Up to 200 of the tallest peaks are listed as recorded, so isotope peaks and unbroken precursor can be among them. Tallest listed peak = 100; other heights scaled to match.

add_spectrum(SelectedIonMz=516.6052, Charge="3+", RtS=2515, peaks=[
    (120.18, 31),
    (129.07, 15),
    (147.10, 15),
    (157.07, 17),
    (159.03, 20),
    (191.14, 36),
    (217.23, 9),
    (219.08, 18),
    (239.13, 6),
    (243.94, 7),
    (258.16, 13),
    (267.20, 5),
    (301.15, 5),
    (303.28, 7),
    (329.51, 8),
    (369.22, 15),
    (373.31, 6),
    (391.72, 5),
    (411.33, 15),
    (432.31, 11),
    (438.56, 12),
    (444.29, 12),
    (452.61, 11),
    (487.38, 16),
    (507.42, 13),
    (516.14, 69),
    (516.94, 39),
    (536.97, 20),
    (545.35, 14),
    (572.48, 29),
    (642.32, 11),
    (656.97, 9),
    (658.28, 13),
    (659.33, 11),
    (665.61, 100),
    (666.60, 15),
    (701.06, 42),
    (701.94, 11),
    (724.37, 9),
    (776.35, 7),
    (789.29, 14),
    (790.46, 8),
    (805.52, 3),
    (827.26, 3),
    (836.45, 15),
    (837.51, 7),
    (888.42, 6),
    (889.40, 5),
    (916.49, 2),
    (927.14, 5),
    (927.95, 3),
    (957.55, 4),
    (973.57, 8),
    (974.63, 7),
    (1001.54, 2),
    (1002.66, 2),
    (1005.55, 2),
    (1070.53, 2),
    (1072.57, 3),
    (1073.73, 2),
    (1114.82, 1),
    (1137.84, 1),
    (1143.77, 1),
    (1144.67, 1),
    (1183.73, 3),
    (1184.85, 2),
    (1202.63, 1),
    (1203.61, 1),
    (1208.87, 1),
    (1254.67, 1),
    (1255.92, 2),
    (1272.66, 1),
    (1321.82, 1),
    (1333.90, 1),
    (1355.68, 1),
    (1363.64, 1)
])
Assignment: FAWAVHFEKEGVK (prob. 0.99)
Molecular formula: C75H106N18O18; Calculated monoisotopic mass: 1546.7932 Da; Error: +0.3 ppm; Organism: Mus musculus; Order not shown by the fragments: F7-K9, G11-V12
Fragment annotation: {"120.18": "imm(F)", "129.07": "y1-H2O", "147.10": "y1", "159.03": "imm(W)", "191.14": "a2", "219.08": "b2", "303.28": "y3", "432.31": "y4", "444.29": "y11+++", "487.38": "y8++", "536.97": "y9++", "572.48": "y10++", "665.61": "y11++", "701.06": "y12++", "836.45": "y7", "837.51": "y7 M+1", "973.57": "y8", "1072.57": "y9", "1073.73": "y9 M+1"}

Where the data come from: The sample under study is from Mus musculus. Digestion enzyme: trypsin. Acquisition: HCD on Orbitrap Fusion Lumos. MS2 resolution: low (0.5 m/z tolerance).